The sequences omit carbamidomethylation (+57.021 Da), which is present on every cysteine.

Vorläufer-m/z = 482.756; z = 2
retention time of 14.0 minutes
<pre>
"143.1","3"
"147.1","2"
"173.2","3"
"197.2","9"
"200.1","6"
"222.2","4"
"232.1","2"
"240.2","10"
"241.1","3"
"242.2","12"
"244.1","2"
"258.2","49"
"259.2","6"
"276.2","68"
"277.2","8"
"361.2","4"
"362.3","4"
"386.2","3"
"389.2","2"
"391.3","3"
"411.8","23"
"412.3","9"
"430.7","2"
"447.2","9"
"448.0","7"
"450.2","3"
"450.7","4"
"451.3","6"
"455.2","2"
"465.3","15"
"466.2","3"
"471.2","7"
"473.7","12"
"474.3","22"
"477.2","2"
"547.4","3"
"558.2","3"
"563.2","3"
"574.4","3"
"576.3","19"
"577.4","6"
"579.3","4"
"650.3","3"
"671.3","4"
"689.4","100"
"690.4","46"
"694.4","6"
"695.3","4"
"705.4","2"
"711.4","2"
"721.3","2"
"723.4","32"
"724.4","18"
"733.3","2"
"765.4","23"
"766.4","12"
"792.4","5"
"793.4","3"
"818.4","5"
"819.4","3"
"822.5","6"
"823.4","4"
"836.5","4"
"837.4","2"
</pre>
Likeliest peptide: AAVFGKDEK - very high
Modified residues: none
Elemental formula: C43H69N11O14
Matched intensity: 66%
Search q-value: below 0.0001
Precursor neutral mass: 963.497 Da
Residues the ladder does not order: G5-K6
Fragment matches:
m/z 147.1: y(1)
m/z 276.2: y(2)
m/z 391.3: y(3)
m/z 576.3: y(5)
m/z 723.4: y(6)
m/z 362.3: y(6)^2
m/z 822.5: y(7)
m/z 411.8: y(7)^2
m/z 447.2: y(8)^2
m/z 143.1: b(2)
m/z 242.2: b(3)
m/z 389.2: b(4)
m/z 574.4: b(6)
m/z 689.4: b(7)
m/z 818.4: b(8)
m/z 258.2: y(2)-18
m/z 705.4: y(6)-18
m/z 671.3: b(7)-18
m/z 473.7: prec-18^2
m/z 577.4: y(5) iso1
m/z 690.4: b(7) iso1
m/z 724.4: y(6) iso1
m/z 819.4: b(8) iso1
m/z 823.4: y(7) iso1

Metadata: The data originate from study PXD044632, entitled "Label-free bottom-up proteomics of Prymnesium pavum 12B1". The sample under study is from Prymnesium parvum. The sample: strain: 12B1; material: lyophilized cell pellet; extract: tryptic peptides (urea/SDS lysate). Proteins were proteolysed with trypsin. How were the spectra acquired? On Orbitrap Fusion, using CID. Expect fragment mass errors of up to 0.5 m/z.